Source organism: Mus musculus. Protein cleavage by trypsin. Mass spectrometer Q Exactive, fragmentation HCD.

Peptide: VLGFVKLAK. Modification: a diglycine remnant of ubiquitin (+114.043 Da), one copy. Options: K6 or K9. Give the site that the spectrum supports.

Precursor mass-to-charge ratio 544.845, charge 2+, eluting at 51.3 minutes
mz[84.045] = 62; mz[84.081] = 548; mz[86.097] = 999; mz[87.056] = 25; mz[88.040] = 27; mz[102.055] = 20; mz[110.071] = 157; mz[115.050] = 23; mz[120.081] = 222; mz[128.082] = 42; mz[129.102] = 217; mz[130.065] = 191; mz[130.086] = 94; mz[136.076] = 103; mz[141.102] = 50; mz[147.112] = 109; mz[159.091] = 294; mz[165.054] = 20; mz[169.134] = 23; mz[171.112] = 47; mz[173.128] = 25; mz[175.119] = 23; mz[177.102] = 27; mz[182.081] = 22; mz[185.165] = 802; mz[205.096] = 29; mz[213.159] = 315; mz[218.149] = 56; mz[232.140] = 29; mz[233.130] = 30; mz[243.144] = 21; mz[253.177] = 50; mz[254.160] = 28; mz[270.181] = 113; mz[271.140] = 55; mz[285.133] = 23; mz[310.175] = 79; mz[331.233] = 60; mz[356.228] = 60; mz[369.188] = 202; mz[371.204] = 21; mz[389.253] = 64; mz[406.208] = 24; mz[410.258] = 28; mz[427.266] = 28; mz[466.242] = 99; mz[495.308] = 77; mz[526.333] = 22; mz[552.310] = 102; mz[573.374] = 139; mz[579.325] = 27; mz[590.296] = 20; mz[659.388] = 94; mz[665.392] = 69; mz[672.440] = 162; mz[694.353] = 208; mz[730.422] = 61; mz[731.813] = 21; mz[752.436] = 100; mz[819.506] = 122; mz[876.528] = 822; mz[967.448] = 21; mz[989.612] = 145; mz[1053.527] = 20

The site is K6, that is, VLGFVK[+114.0429]LAK. K6, not K9, is consistent with y1 at 147.112, y2 at 218.149 and y3 at 331.233.

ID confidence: 99%
Interpreted peaks: Imm-K-NH3 = 84.08 | Imm-L/I = 86.10 | Imm-F = 120.08 | y1-H2O = 129.10 | y1-NH3 = 130.09 | y1 = 147.11 | int. LG = 171.11 | int. GF-CO = 177.10 | a2 = 185.17 | int. GF = 205.10 | b2 = 213.16 | y2 = 218.15 | b3 = 270.18 | y3 = 331.23 | int. K[+114.0429]L = 356.23 | y6^2 = 410.26 | b7-H2O^2 = 427.27 | y8^2 = 495.31 | int. VK[+114.0429]LA = 526.33 | y4 = 573.37 | y5 = 672.44 | y6 = 819.51 | y7 = 876.53 | y8 = 989.61